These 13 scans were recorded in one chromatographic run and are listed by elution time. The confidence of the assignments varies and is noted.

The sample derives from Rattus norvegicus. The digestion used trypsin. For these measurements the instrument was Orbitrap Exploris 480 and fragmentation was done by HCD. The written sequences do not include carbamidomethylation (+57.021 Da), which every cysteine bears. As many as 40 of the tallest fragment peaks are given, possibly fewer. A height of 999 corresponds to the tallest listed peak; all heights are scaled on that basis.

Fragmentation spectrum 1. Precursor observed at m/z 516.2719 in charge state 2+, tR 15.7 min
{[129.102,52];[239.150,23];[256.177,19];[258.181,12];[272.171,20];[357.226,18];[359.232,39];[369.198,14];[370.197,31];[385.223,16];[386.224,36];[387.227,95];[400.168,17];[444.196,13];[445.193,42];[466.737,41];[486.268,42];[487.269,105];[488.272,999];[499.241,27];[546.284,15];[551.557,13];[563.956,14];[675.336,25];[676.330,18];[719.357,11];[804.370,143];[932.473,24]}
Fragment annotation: 546.284 is y4, 675.336 is y5, 804.370 is y6, 932.473 is y7, 466.737 is y7 2+
What it could be:
* VKEEEIER [probable, 85%]
Chemical formula: C43H74N12O17
Explained intensity: 13%
Order not shown by the fragments: E5-R8

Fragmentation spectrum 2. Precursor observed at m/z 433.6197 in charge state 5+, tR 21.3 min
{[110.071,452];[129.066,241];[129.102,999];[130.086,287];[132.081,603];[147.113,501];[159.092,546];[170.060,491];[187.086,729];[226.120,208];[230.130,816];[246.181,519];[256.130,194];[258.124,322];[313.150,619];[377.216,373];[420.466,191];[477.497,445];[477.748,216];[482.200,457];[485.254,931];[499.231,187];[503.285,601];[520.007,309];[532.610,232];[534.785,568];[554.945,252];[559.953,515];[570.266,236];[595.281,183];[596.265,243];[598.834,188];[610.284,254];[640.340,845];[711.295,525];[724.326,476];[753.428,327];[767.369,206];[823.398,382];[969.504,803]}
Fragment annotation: none
What it could be: none found

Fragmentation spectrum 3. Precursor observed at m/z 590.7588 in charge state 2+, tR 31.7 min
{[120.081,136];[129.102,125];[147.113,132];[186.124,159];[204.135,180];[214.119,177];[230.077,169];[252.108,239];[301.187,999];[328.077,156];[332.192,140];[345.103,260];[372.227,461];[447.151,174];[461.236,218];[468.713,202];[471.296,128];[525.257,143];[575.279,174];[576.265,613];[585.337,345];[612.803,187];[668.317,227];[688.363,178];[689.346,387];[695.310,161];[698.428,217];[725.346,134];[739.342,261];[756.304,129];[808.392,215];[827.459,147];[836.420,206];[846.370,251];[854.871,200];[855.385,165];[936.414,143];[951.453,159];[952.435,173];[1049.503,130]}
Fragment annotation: 147.113 is y1, 204.135 is y2, 301.187 is y3, 836.420 is y8, 951.453 is y9, 230.077 is b2, 345.103 is b3, 129.102 is y1-H2O, 186.124 is y2-H2O, 328.077 is b3-NH3
What it could be:
* DNDLYSDGPGK [favoured, 70%]

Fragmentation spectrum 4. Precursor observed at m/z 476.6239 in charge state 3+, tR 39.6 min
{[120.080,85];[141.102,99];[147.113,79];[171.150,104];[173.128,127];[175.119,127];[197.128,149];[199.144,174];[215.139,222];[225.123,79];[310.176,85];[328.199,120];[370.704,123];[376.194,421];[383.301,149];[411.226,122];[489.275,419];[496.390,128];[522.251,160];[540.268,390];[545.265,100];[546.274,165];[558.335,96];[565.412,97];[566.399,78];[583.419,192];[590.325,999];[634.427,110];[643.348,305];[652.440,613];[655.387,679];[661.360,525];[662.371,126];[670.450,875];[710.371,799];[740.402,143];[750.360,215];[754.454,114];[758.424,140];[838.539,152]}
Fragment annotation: none
What it could be: not identified

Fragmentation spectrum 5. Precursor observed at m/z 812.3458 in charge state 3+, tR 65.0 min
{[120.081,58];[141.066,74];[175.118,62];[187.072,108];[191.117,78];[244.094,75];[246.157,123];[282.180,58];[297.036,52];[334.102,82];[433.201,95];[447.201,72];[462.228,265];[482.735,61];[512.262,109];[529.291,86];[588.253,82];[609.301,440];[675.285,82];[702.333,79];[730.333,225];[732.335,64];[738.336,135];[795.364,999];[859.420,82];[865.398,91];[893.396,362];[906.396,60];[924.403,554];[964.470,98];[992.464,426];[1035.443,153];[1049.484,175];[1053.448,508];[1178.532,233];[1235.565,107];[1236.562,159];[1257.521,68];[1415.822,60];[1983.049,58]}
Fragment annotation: none
What it could be: none found

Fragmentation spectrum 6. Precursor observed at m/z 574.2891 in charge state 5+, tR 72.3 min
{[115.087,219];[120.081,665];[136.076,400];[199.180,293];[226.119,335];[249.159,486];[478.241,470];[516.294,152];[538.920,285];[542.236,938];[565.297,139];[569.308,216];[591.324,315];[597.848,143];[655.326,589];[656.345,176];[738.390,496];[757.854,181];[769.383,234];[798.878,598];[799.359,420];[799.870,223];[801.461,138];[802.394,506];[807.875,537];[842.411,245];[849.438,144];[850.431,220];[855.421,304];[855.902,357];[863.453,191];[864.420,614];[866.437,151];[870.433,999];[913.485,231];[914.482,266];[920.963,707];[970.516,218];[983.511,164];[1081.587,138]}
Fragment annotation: 542.236 is y4, 655.326 is y5, 802.394 is y6, 807.875 is b13 2+, 538.920 is b13 3+, 864.420 is b14 2+, 920.963 is b15 2+, 478.241 is y4-CH4SO, 591.324 is y5-CH4SO, 738.390 is y6-CH4SO, 798.878 is b13-H2O 2+, 799.359 is b13-NH3 2+, 855.421 is b14-H2O 2+, 855.902 is b14-NH3 2+, 226.119 is int. PQ, 120.081 is immonium F, 136.076 is immonium Y
What it could be:
* KYHQFIVECHGNTLLPQFLGM(ox)YR [probable, 90%]
Chemical formula: C131H195N35O34S2
Explained intensity: 61%
Order not shown by the fragments: K1-T13, P16-Q17, G20-R23

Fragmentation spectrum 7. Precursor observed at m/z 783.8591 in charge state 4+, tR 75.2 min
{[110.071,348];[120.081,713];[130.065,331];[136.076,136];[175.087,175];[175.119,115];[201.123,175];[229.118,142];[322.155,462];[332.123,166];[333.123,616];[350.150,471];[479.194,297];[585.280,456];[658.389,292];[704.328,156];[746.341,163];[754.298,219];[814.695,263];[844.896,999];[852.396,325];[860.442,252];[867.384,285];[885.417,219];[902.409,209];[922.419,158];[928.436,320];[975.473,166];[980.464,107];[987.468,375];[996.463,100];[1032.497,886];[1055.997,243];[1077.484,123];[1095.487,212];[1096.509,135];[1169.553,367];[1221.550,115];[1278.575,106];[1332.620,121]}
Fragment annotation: none
What it could be: no confident match

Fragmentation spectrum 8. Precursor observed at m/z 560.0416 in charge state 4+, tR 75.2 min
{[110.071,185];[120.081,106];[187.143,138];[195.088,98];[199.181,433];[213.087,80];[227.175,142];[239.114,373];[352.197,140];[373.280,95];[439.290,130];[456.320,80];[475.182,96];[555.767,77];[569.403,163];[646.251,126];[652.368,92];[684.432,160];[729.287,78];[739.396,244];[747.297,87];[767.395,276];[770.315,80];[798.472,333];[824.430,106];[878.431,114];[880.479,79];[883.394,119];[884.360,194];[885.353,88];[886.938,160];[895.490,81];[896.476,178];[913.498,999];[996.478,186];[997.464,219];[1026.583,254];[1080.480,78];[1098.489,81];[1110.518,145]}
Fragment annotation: none
What it could be: not identified

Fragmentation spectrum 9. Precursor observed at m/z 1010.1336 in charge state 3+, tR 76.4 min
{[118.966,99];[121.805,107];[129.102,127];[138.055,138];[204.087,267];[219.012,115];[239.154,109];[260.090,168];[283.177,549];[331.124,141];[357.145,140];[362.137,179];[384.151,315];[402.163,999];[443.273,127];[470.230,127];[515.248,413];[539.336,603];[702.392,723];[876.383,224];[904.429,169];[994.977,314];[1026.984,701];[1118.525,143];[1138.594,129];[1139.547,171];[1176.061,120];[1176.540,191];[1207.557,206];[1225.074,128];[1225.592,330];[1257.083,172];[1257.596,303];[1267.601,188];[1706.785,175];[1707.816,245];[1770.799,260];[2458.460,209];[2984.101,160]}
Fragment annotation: none
What it could be: none found
Seems to contain ions of: SGDAAIVDM(ox)VPGKPM(ox)CVESFSDYPPLGR (3+, m/z 1009.80): 260.090 is b3, 331.124 is b4, 402.163 is b5, 515.248 is b6, 702.392 is y6, 1267.601 is y11

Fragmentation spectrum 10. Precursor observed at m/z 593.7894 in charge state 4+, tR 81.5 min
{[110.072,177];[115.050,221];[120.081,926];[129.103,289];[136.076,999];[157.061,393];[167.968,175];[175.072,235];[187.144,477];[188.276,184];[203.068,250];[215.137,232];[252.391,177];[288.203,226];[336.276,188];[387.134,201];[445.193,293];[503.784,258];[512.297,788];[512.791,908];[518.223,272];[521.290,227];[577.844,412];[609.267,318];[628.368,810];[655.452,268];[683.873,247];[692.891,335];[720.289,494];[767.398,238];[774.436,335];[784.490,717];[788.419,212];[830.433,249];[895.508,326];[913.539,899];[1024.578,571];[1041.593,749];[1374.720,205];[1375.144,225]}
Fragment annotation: none
What it could be: unidentified

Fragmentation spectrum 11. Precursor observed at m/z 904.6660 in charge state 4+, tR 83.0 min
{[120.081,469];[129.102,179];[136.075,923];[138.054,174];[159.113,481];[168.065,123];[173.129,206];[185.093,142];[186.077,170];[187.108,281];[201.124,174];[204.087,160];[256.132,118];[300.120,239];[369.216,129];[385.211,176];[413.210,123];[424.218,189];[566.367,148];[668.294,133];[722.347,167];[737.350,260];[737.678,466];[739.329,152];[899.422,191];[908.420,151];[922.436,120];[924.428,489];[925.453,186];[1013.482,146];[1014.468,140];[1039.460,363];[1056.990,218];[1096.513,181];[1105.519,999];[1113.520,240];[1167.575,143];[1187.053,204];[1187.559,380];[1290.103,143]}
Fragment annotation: none
What it could be: unidentified

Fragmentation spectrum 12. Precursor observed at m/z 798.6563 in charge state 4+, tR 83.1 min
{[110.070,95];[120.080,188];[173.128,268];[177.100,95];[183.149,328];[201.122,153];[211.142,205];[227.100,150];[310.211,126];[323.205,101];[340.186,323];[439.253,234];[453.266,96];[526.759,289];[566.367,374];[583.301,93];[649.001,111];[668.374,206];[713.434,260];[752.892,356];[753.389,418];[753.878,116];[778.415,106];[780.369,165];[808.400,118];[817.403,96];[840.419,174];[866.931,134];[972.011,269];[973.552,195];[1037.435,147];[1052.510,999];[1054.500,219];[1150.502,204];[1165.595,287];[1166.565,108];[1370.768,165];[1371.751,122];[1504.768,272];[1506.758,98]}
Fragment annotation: none
What it could be: unassigned

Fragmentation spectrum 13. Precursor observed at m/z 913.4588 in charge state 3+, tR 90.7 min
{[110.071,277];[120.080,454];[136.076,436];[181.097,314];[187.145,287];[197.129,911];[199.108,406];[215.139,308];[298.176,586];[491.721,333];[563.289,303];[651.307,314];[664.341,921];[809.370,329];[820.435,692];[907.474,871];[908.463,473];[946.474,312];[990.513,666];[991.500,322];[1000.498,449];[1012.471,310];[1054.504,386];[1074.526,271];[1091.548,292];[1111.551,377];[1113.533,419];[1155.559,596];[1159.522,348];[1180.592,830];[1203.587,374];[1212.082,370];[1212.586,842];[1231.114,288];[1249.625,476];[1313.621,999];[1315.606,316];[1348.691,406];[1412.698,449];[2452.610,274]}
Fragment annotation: none
What it could be: no reliable match